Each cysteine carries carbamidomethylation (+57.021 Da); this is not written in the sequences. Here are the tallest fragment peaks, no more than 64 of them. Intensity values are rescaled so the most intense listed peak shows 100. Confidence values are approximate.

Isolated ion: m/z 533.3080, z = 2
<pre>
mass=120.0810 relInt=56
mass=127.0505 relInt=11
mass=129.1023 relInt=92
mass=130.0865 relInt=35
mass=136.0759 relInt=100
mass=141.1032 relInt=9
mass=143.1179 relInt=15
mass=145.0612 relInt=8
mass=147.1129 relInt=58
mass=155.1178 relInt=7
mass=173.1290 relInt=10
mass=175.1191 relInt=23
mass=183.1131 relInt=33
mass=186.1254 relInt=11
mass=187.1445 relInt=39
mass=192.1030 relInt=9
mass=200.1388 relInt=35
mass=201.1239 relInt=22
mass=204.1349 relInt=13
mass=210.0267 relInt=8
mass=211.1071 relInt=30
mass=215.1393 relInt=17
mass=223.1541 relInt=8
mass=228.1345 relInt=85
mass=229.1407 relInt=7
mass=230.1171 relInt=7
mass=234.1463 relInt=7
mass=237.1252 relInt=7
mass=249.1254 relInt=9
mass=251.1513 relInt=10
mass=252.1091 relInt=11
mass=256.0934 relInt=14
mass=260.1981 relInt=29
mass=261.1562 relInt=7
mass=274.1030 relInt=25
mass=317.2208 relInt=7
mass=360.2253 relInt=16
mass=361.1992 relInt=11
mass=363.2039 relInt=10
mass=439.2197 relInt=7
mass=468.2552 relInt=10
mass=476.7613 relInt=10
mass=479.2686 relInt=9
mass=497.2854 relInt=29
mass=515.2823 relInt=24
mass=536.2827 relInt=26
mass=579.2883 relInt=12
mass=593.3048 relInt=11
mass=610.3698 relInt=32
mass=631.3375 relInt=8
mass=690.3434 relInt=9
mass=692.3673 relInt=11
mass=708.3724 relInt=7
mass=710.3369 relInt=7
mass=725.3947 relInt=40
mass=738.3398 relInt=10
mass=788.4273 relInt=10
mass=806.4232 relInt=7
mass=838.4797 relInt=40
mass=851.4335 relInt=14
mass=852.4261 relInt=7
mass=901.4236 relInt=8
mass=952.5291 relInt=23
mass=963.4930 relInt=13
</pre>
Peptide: LNLDIHNVK
Match confidence: firm
PTMs: none
Calculated mass: 1064.5978 Da
Backbone bonds with an ion: 7 of 8
Order not fixed by the main ion series: N7-V8
Peak assignments: 147.11 -> y1, 360.23 -> y3, 497.29 -> y4, 610.37 -> y5, 725.39 -> y6, 363.20 -> y6 2+, 838.48 -> y7, 952.53 -> y8, 476.76 -> y8 2+, 228.13 -> b2, 129.10 -> y1-H2O, 130.09 -> y1-NH3, 708.37 -> y6-NH3, 468.26 -> y8-NH3 2+, 211.11 -> b2-NH3, 439.22 -> b4-NH3, 200.14 -> a2

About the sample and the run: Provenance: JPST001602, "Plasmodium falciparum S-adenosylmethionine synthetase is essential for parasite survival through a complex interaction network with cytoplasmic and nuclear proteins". Sample details: organism: Plasmodium falciparum; strain: NF54; extract: streptavidin pull-down of biotinylated proteins; method: nanoLC-MS/MS Orbitrap Exploris 480 DDA positive mode. Proteins were cut into peptides with trypsin. Dissociation method: HCD.